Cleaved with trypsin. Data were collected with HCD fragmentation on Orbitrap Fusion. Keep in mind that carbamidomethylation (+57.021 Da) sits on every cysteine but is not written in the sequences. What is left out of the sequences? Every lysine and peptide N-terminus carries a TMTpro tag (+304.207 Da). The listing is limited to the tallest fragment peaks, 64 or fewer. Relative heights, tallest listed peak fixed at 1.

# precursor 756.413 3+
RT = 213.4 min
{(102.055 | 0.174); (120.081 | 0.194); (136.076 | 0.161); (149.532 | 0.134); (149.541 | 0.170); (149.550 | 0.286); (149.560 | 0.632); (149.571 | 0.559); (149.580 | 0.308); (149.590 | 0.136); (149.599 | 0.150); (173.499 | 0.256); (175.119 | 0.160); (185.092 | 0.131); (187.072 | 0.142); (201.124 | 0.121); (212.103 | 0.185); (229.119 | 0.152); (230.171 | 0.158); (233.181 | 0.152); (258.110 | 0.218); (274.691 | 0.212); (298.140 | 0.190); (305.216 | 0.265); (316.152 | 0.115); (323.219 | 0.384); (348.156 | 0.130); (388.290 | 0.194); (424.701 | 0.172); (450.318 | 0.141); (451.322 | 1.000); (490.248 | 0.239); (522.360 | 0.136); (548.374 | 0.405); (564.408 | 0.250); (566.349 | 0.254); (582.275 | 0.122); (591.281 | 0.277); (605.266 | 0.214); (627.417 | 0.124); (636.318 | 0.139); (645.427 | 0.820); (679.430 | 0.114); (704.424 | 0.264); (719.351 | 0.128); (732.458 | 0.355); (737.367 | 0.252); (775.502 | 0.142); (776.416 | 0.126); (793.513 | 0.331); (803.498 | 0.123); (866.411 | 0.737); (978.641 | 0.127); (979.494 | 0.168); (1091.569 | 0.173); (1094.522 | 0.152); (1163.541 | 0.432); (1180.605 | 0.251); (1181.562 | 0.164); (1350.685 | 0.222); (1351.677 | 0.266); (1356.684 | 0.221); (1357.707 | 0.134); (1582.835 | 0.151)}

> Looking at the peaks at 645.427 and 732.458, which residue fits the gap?
A gap of 87.031 fits serine (S), residue mass 87.032.

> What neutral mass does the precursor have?
The neutral mass is 2266.217 Da, from (m/z − 1.00728) × 3.

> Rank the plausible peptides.
#1 DDTTELDSLGLASPPK 99%

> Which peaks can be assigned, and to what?
451.322 -> y1, 645.427 -> y3, 866.411 -> b5, 1163.541 -> b8-H2O, 548.374 -> y2, 323.219 -> y3 2+, 732.458 -> y4, 305.216 -> intact tag, 737.367 -> b4, 274.691 -> y2 2+, 298.140 -> LDS-H2O internal, 102.055 -> Imm-E, 979.494 -> b6, 1181.562 -> b8, 1094.522 -> b7, 636.318 -> b3, 719.351 -> b4-H2O, 627.417 -> y3-H2O, 803.498 -> y5, 316.152 -> LDS internal